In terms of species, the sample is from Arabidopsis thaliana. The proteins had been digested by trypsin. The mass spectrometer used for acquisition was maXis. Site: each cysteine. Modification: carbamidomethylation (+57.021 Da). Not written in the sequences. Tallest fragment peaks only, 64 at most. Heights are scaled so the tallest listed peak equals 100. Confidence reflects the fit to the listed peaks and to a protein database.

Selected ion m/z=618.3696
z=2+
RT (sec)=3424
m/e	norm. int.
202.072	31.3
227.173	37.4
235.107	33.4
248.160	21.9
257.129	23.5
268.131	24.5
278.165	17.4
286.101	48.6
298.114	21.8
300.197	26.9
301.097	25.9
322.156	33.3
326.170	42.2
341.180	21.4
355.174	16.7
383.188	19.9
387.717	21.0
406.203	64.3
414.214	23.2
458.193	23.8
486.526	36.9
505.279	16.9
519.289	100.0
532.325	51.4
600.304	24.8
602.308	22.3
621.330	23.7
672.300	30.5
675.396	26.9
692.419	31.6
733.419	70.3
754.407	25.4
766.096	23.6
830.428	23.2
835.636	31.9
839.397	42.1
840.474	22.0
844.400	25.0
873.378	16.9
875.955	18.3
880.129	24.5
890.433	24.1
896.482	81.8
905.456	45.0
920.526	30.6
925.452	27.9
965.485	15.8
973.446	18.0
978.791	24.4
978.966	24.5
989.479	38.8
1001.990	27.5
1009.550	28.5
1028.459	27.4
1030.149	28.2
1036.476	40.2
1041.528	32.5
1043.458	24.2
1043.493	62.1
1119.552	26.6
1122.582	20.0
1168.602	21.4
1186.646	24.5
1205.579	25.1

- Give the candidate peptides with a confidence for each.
  LLLYTIISGSR
ID confidence: 99%

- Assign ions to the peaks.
  406.20 [y4]; 519.29 [y5]; 733.42 [y7]; 896.48 [y8]; 1009.55 [y9]; 505.28 [y9^2]; 227.17 [b2]

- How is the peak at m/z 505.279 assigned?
  mz=505.279; ion=y9^2; description=the last 9 residues (LYTIISGSR), charge 2+

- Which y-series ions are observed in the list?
  y4, y5, y7, y8 and y9.